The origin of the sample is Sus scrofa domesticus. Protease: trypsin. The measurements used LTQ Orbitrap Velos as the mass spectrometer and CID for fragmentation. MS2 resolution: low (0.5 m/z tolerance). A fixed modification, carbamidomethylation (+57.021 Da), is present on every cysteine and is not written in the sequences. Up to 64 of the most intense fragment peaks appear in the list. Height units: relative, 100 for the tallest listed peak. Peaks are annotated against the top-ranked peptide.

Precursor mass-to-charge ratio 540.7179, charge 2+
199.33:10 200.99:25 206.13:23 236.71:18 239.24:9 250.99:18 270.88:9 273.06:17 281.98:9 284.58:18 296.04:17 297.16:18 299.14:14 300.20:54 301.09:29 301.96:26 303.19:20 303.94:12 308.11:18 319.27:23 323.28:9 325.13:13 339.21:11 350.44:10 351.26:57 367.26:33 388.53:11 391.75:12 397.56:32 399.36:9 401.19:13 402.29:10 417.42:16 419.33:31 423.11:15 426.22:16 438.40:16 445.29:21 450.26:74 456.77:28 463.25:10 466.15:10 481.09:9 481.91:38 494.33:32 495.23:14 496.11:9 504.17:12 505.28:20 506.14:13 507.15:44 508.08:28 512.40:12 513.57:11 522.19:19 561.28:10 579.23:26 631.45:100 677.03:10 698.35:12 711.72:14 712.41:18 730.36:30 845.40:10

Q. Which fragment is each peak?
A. 351.26 (y3 +DGC) | 450.26 (y4 +V) | 445.29 (b4) | 631.45 (b5 +W) | 730.36 (b6 +V) | 845.40 (b7 +D) | 712.41 (b6-H2O)

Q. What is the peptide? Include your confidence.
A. DLTDWVDGC (good)

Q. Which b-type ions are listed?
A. b4, b5, b6 and b7.

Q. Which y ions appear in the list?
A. y3 and y4.